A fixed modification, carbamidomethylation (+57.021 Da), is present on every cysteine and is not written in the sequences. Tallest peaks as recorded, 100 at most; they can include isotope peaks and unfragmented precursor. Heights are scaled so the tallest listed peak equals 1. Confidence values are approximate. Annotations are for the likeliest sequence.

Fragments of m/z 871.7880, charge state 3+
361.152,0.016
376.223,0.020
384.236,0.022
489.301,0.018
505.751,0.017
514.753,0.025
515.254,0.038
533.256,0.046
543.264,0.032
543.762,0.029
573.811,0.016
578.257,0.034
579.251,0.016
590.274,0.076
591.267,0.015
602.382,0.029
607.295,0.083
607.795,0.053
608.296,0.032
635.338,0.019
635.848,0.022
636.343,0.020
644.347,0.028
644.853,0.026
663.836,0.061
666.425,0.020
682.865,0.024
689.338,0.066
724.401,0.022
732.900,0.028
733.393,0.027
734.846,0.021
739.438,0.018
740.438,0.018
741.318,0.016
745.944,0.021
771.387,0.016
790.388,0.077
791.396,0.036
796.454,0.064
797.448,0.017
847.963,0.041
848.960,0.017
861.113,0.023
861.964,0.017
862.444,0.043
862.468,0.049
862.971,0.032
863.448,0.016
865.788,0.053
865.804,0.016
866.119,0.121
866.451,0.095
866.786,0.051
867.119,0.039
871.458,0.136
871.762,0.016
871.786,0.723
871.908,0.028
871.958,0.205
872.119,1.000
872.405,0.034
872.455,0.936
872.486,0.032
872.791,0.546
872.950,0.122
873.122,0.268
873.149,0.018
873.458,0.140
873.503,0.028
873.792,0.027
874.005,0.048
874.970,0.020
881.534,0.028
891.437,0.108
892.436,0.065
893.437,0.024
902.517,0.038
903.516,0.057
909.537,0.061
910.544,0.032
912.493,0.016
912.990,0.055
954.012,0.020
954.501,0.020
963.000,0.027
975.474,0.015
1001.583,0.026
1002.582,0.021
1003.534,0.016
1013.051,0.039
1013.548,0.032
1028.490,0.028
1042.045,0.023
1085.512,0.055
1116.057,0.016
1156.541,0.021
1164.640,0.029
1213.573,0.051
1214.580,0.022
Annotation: 384.236 b3 | 505.751 y9-H2O(2+) | 514.753 y9(2+) | 533.256 y4 | 543.264 y10(2+) | 543.762 y10(2+)+i | 590.274 y5 | 607.295 y12(2+) | 607.795 y12(2+)+i | 608.296 y12(2+)+2i | 635.338 b12-H2O(2+) | 635.848 b12-NH3(2+) | 644.347 b12(2+) | 644.853 b12(2+)+i | 663.836 y13(2+) | 689.338 y6 | 771.387 y16(2+) | 790.388 y7 | 791.396 y7+i | 796.454 b7 | 861.964 b17(2+) | 865.788 prec-H2O(3+) | 866.119 prec-NH3(3+) | 866.451 prec-NH3(3+)+i | 866.786 prec-NH3(3+)+2i | 867.119 prec-NH3(3+)+3i | 871.786 prec(3+) | 872.119 prec(3+)+i | 872.455 prec(3+)+2i | 872.791 prec(3+)+3i | 891.437 y8 | 892.436 y8+i | 893.437 y8+2i | 909.537 b8 | 910.544 b8+i | 912.493 b18(2+) | 954.012 b19-H2O(2+) | 954.501 b19-NH3(2+) | 963.000 b19(2+) | 1003.534 b20-H2O(2+) | 1028.490 y9 | 1085.512 y10 | 1156.541 y11 | 1213.573 y12 | 1214.580 y12+i
Sequence: LNRPALMIYGGTIGAGHTTVGPCTR, very strong
Molecular formula: C112H185N35O33S2; Monoisotopic mass: 2612.3315 Da; Share of listed intensity explained: 69%; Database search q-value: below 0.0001; Neutral mass: 2612.342 Da
Probable second peptide in the scan: NYTQAYVYHLIQTK/2 at m/z 871.45, with 376.223 y3 | 489.301 y4 | 578.257 b5 | 741.318 b6 | 902.517 y7 | 1001.583 y8 | 1164.640 y9

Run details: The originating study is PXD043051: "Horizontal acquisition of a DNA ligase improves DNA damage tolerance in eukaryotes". Sample source (organism): Adineta vaga. The peptides come from proteins digested with trypsin. Instrument of acquisition: timsTOF Pro.